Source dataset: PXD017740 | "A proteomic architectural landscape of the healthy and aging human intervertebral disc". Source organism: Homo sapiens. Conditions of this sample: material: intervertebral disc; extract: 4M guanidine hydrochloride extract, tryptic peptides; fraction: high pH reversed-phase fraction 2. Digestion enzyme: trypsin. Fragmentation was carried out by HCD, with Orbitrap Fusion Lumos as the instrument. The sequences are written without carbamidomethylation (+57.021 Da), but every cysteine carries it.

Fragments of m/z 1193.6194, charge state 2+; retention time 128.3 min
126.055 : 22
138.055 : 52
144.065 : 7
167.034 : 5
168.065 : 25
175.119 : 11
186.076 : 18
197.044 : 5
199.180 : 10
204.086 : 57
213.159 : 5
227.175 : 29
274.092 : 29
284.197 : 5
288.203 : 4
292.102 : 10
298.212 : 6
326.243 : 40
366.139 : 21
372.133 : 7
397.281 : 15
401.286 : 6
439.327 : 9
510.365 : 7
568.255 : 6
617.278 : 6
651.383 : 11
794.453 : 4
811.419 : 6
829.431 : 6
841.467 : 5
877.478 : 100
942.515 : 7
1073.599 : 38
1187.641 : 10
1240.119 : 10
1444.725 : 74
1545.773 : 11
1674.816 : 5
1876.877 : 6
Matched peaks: {"y1": 175.119, "y2": 288.203, "y3": 401.286, "y5": 651.383, "y7": 877.478, "y9": 1073.599, "y10": 1187.641, "y12": 1444.725, "y13": 1545.773, "y14": 1674.816, "y16": 1876.877, "b2": 227.175, "b3": 326.243, "b4": 439.327, "b5": 510.365, "b8": 841.467, "b9": 942.515, "a2": 199.180, "internal IV": 213.159, "internal VIA": 284.197, "internal PCN": 372.133, "internal IVIA": 397.281, "internal PCNPV": 568.255}
Ranked matches:
- LIVIASDETPCNPVPESYLIR (confidence 0.99)
Chemical formula: C106H172N26O34S; Bonds covered: 14 of 20; Protein match: Cartilage intermediate layer protein 1 (CILP, O75339); Location: 392-412; Species: Homo sapiens; Observed mass: 2385.224 Da; Peptide ends: one end was not made by the enzyme; Residues the ladder does not order: S6-D7, P10-C11, P13-V14, P15-E16, S17-Y18